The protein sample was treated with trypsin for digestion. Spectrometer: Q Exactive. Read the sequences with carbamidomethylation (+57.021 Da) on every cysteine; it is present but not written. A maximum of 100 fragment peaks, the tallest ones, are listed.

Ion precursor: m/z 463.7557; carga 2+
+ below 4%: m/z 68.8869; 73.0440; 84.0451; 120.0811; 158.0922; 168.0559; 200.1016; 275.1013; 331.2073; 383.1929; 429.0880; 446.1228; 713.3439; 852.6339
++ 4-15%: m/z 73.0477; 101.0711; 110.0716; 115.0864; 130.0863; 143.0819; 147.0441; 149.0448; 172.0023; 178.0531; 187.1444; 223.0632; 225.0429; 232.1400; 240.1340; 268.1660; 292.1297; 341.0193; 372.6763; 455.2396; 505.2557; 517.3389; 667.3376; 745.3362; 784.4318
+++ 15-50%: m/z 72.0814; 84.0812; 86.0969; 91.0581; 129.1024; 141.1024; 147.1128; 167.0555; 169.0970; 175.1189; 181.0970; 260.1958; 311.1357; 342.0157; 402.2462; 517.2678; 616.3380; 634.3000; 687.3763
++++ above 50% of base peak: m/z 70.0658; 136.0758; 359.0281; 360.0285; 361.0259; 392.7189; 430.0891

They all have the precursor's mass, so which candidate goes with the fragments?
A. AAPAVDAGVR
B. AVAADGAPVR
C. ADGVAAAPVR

Option: A; peptide: AAPAVDAGVR.

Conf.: confident, 99%
Peak assignments: 70.0658 Imm-P | 72.0814 Imm-V | 115.0864 a2 | 143.0819 b2 | 158.0922 y1-17 | 175.1189 y1 | 240.1340 b3 | 268.1660 int PAV | 331.2073 y3 | 383.1929 int PAVD | 392.7189 y8^2+ | 402.2462 y4 | 455.2396 precursor-17^2+ | 517.2678 y5 | 616.3380 y6 | 687.3763 y7 | 784.4318 y8